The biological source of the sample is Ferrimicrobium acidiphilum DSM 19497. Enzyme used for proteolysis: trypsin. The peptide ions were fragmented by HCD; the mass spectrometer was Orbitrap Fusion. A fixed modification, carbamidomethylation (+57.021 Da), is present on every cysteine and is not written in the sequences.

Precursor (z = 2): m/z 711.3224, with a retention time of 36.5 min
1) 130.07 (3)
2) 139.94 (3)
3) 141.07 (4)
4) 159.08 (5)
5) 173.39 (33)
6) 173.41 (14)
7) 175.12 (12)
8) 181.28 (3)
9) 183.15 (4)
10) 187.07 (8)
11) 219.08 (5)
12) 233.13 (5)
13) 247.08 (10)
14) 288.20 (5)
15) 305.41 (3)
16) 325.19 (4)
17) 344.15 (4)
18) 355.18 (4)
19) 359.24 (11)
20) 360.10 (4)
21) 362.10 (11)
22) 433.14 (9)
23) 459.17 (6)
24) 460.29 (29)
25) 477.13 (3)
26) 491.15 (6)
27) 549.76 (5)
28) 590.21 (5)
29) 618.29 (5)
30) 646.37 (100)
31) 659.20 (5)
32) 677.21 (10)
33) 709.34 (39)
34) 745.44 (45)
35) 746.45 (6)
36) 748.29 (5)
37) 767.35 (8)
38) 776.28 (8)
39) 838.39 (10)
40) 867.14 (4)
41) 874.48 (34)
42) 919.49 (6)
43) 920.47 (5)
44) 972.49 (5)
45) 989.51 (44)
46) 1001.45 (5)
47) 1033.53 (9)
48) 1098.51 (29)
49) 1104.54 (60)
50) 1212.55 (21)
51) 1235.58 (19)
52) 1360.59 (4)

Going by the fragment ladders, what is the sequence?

Since the precursor at m/z 711.3224 has charge 2+, its neutral mass is 1420.630 Da.

Here is the y series, read from the C-terminus and starting from water plus a proton (19.018):
y1 175.12: +156.10 = R
y2 288.20: +113.08 = L/I
y3 359.24: +71.04 = A
y4 460.29: +101.05 = T
y5 646.37: +186.08 = W
y6 745.44: +99.07 = V
y7 874.48: +129.04 = E
y8 989.51: +115.03 = D
y9 1104.54: +115.03 = D
y10 1235.58: +131.04 = M
From the final y ion to the full peptide (MH+): 186.06 = a gap, perhaps A + D, or E + G

Reading the b ions from the N-terminus, with a proton (1.007) as the start:
b? 187.07: +186.06 = a gap, perhaps W, or A + D, or E + G
b? 433.14: +246.07 = a gap, perhaps D + M
b? 677.21: +244.07 = a gap, perhaps D + E, or M(+15.99) + P
b? 776.28: +99.07 = V

Sequence with mass gaps: [gap 186.06]MDDEVWTALR. L is written for L/I.

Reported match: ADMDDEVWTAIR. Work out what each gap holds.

AD accounts for the 186.06 gap (calc. 186.064).
Total: 1420.629 Da calculated, 1420.630 Da from the precursor.

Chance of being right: 99%
Ion assignments: 159.08 -> a2, 175.12 -> y1, 187.07 -> b2, 219.08 -> int DM-CO, 247.08 -> int DM, 288.20 -> y2, 344.15 -> int DEV, 359.24 -> y3, 360.10 -> int DDE, 362.10 -> int DMD, 433.14 -> b4, 460.29 -> y4, 477.13 -> int DMDD, 491.15 -> int MDDE, 618.29 -> y10 2+, 646.37 -> y5, 659.20 -> b6-H2O, 677.21 -> b6, 745.44 -> y6, 748.29 -> a7, 776.28 -> b7, 874.48 -> y7, 972.49 -> y8-NH3, 989.51 -> y8, 1104.54 -> y9, 1235.58 -> y10